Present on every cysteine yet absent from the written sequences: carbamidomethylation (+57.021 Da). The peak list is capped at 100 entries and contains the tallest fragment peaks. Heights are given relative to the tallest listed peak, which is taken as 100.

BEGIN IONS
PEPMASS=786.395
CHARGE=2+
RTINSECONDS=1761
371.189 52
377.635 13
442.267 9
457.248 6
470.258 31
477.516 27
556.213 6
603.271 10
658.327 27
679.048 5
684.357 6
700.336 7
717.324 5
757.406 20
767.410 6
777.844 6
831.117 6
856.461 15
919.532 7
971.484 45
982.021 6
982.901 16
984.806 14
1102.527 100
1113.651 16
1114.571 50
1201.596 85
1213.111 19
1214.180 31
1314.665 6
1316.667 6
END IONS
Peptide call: DAALVMDVVNSFYK
Confidence: 0.99
Runners-up: none
Modified residues: none
Theoretical neutral mass: 1570.7701 Da
Share of listed intensity explained: 58%
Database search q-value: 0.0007
Measured neutral mass: 1570.775 Da
Order taken from the database: D1-A3, N10-S11, F12-K14
Peak assignments: b4 = 371.189, a5 = 442.267, y3 = 457.248, b5 = 470.258, y5 = 658.327, y12-H2O^2 = 684.357, y7 = 856.461, y8 = 971.484, y9 = 1102.527, y10 = 1201.596, y11 = 1314.665

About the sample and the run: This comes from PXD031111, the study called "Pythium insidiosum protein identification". Species sampled: Pythium sp. PV So7. Experimental condition: strain: Pi-S; material: cell-free culture filtrate; medium: Sabouraud dextrose broth; time: 7 days; treatment: 25 °C (ambient temperature). Proteolysis: trypsin. Mass spectrometer used: Bruker Daltonics micrOTOF series.